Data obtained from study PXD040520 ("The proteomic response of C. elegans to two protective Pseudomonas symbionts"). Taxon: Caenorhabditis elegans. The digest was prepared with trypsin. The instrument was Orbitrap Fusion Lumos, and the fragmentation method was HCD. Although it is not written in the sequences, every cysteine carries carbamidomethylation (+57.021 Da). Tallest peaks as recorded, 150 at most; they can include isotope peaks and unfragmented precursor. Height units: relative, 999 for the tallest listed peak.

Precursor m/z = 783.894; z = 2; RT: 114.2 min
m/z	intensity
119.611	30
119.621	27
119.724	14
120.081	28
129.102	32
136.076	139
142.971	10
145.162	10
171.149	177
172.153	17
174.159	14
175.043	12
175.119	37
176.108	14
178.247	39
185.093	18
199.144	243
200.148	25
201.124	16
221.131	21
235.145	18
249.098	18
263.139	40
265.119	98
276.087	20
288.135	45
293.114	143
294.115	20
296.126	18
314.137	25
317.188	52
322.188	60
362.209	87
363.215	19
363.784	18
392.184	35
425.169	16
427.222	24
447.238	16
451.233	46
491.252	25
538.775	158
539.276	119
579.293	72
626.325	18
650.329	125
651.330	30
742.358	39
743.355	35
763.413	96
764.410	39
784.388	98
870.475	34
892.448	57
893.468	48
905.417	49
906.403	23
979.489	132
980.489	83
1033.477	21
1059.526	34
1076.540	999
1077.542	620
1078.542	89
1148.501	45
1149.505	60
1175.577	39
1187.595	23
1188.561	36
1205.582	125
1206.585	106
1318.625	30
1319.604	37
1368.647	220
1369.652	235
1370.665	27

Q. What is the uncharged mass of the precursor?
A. 1565.773 Da, i.e. (m/z − 1.00728) × 2.

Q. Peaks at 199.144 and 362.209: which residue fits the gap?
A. Gap 163.065: tyrosine (Y), residue mass 163.063.

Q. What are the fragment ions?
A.
immonium F	120.081
immonium Y	136.076
a(2)	171.149
a(2) isotope	172.153
y(1)	175.119
int PS	185.093
b(2)	199.144
b(2) isotope	200.148
int VY-CO	235.145
int VY	263.139
int YE-CO	265.119
int YE	293.114
int YE isotope	294.115
int EPS-H2O	296.126
int EPS	314.137
y(2)	322.188
b(3)	362.209
b(3) isotope	363.215
int VYE	392.184
int PSEL	427.222
y(3)	451.233
b(4)	491.252
y(9)++	538.775
y(9)++ isotope	539.276
y(4)	579.293
y(5)	650.329
y(5) isotope	651.330
y(6)	763.413
y(6) isotope	764.410
y(7)	892.448
y(8)	979.489
y(8) isotope	980.489
y(9)	1076.540
y(9) isotope	1077.542
y(9) 2nd isotope	1078.542
y(10)-NH3	1188.561
y(10)	1205.582
y(10) isotope	1206.585
y(11)	1368.647
y(11) isotope	1369.652
y(11) 2nd isotope	1370.665

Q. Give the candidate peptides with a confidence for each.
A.
1. VVYEPSELAQEFR - very high
Apparently also in the isolation window: FTGIDQYGYAFER, charge 2, m/z 783.87; its peaks: y(6) 742.358, y(7) 905.417, y(8) 1033.477, y(9) 1148.501